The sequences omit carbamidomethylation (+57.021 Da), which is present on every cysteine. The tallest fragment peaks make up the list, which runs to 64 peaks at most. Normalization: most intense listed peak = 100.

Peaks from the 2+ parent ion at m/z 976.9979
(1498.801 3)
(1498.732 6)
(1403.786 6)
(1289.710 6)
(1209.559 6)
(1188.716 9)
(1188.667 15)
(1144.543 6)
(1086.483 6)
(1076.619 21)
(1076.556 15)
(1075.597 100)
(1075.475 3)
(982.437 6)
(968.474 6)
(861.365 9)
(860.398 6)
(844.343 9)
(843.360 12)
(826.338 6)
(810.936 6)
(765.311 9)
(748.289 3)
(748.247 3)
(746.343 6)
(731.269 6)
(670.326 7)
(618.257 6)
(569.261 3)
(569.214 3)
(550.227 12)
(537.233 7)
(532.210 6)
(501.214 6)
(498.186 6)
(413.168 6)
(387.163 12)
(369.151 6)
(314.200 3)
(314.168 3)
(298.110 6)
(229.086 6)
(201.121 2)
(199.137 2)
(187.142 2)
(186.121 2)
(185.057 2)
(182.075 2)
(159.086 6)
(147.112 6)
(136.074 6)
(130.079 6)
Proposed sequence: NNSAYNTIPIFACQVIK
How sure: 90%
Molecular formula: C87H137N23O26S
Monoisotopic mass: 1951.9826 Da
Intensity explained: 52%
Bonds covered: 6 of 16
Neutral mass: 1951.981 Da
Order taken from the database: N1-A4, P9-I16
Assignments: 147.112 = y(1), 1075.597 = y(9), 1188.667 = y(10), 1289.710 = y(11), 1403.786 = y(12), 387.163 = b(4), 550.227 = b(5), 765.311 = b(7), 810.936 = y(14)-NH3²⁺, 298.110 = b(3)-H2O, 369.151 = b(4)-H2O, 532.210 = b(5)-H2O, 748.289 = b(7)-NH3, 860.398 = b(8)-H2O, 861.365 = b(8)-NH3, 968.474 = precursor-NH3²⁺, 136.074 = immonium Y

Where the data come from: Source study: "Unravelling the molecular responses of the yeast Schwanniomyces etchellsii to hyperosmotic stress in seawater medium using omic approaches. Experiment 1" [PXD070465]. The protease used was trypsin. Data were collected on TripleTOF 6600+.